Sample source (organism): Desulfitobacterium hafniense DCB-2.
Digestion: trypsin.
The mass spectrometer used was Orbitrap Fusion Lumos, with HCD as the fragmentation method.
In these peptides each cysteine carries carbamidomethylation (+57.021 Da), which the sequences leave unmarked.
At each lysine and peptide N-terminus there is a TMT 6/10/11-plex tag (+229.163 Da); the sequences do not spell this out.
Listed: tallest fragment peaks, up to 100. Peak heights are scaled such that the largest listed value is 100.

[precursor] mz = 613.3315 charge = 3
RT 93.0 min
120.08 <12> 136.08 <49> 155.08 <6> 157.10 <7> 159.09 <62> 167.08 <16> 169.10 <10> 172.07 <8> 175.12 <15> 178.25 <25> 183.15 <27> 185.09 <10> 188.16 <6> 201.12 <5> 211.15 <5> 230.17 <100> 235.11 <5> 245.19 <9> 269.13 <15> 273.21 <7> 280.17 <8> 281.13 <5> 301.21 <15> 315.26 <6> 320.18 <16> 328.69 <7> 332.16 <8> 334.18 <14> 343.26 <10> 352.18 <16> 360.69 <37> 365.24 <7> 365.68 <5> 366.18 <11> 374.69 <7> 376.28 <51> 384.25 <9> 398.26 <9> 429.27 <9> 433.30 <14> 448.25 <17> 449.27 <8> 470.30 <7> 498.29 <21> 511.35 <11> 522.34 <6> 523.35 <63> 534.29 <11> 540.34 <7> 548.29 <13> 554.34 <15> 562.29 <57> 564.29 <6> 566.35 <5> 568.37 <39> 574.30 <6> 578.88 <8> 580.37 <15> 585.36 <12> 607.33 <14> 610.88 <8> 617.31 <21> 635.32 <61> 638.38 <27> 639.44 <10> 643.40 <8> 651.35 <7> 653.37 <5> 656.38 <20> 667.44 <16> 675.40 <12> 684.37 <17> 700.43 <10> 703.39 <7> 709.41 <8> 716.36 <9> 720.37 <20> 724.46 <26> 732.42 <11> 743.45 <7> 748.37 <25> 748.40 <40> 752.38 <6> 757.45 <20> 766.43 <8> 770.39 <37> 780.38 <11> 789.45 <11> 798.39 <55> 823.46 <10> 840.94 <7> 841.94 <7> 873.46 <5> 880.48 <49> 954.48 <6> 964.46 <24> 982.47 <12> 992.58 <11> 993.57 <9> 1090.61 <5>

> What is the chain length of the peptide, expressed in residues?
13 residues in total.

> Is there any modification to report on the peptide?
Yes. Reportable: oxidation on M2.

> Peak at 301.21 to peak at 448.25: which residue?
gap=147.04; residue=methionine (M) with oxidation; residue mass=147.04

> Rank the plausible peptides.
AM[+15.9949]NWPIGGGADFK
Estimated confidence: secure, 99%
Runners-up: nothing close

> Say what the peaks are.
[(230.17, "whole tag"), (523.35, "y2"), (159.09, "imm. W"), (562.29, "b3"), (376.28, "y1"), (880.48, "y7"), (638.38, "y3"), (748.37, "b4"), (498.29, "b3-CH4SO"), (720.37, "a4"), (684.37, "b4-CH4SO"), (448.25, "b2"), (301.21, "b1"), (607.33, "p-H2O+++"), (120.08, "imm. F"), (534.29, "a3"), (823.46, "y6"), (993.57, "y8"), (384.25, "b2-CH4SO"), (709.41, "y4"), (766.43, "y5"), (172.07, "internal-GGG"), (273.21, "a1"), (1090.61, "y9")]

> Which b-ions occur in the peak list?
b1, b2, b3 and b4.

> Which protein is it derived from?
Peptide chain release factor 3 (prfC, B8G1M0), residues 167 to 179.